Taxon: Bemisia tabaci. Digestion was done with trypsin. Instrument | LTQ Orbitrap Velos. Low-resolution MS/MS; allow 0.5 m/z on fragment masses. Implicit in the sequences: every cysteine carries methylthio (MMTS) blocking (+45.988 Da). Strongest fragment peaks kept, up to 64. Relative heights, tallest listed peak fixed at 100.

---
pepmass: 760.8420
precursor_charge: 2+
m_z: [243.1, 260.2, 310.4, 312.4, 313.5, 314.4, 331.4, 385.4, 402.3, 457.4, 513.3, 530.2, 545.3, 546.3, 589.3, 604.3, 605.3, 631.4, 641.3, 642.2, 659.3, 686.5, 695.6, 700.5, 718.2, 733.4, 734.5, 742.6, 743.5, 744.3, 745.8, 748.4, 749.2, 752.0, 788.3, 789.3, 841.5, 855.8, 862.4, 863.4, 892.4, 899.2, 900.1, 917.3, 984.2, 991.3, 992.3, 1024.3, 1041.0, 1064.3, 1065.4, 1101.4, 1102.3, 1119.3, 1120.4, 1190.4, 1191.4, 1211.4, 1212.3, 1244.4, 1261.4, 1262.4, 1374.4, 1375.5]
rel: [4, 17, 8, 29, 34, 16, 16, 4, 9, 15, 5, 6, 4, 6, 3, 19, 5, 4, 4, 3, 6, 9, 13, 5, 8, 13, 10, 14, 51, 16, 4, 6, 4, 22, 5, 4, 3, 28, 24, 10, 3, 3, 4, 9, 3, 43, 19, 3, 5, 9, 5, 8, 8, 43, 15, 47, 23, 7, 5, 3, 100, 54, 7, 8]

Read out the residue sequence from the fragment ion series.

A precursor at m/z 760.8420 with charge 2+ means a neutral mass of 1519.669 Da.

y ladder, read from the C-terminal end, beginning with water plus a proton (19.018):
y 457.4: +438.4 = residues not identified by this step
y 604.3: +146.9 = F
y 733.4: +129.1 = E
y 862.4: +129.0 = E
y 991.3: +128.9 = E
y 1119.3: +128.0 = K/Q
y 1190.4: +71.1 = A
y 1261.4: +71.0 = A
Mass difference, last y ion to MH+: 259.3 = a gap that fits K/Q + M (order open)

We read the b series from the N-terminus, starting from a proton (1.007):
b2 260.2: +259.2 = a gap that fits K/Q + M (order open)
b4 402.3: +142.1 = possibly A + A
b5 530.2: +127.9 = K/Q
b6 659.3: +129.1 = E
b7 788.3: +129.0 = E
b8 917.3: +129.0 = E
b9 1064.3: +147.0 = F
b10 1211.4: +147.1 = F
b11 1374.4: +163.0 = Y
Gap between the last b ion and the whole peptide (MH+, less water): 128.3 = K/Q

These singly charged ions give only part of the sequence: <gap 259.2>AA(K/Q)EEEFFY(K/Q).

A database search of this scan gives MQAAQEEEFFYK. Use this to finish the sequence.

MQ weighs 259.099, for the gap of 259.2.
The peptide's calculated mass is 1519.665 Da.

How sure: 99%
Interpreted peaks: 1261.4 y10; 1262.4 y10+i; 1190.4 y9; 991.3 y7; 1119.3 y8; 862.4 y6; 1191.4 y9+i; 752.0 prec-H2O^2; 992.3 y7+i; 604.3 y4; 260.2 b2; 1120.4 y8+i; 457.4 y3; 695.6 y11^2; 733.4 y5; 863.4 y6+i; 686.5 y11-H2O^2; 1064.3 b9; 402.3 b4; 917.3 b8; 1102.3 y8-NH3; 1101.4 y8-H2O; 1211.4 b10; 1374.4 b11; 530.2 b5; 659.3 b6; 788.3 b7; 1065.4 b9+i; 513.3 b5-NH3; 1212.3 b10+i; 605.3 y4+i; 243.1 b2-NH3; 641.3 b6-H2O; 899.2 b8-H2O; 1244.4 y10-NH3